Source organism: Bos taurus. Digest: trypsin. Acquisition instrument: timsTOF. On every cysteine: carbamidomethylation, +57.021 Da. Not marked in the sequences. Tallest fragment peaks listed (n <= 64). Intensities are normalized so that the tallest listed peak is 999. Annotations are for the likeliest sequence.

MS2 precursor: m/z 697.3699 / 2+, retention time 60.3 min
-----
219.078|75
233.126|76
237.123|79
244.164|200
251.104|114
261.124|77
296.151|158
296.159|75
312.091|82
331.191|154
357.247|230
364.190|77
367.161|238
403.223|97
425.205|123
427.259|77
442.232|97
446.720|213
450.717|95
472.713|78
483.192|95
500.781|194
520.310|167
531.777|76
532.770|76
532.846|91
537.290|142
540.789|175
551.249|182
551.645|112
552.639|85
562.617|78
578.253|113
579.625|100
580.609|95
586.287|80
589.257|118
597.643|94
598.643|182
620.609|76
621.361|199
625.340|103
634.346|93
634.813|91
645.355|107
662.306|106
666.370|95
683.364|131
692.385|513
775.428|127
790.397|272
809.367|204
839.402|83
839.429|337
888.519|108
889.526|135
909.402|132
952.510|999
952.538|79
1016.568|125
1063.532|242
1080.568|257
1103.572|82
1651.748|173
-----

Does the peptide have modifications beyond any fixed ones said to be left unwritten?
Yes, modified as follows: oxidation on M6.

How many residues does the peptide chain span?
Number of residues: 12.

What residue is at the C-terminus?
Lysine, written K.

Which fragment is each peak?
244.164	y(2)
296.159	b(3)-H2O
357.247	y(3)
425.205	b(4)-NH3
442.232	b(4)
483.192	int M(+15.99)ATY
520.310	y(4)
531.777	y(9)-H2O++
540.789	y(9)++
621.361	y(5)
692.385	y(6)
775.428	y(7)-CH4SO
839.429	y(7)
888.519	y(8)-CH4SO
952.510	y(8)
1016.568	y(9)-CH4SO
1063.532	y(9)-NH3
1080.568	y(9)

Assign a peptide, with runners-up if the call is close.
EALQLM(+15.99)ATYLPK, probability 99%

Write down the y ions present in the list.
y2, y3, y4, y5, y6, y7, y8 and y9.

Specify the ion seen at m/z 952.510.
Identity of m/z 952.510: y(8) - the last 8 residues (LMATYLPK), charge 1+.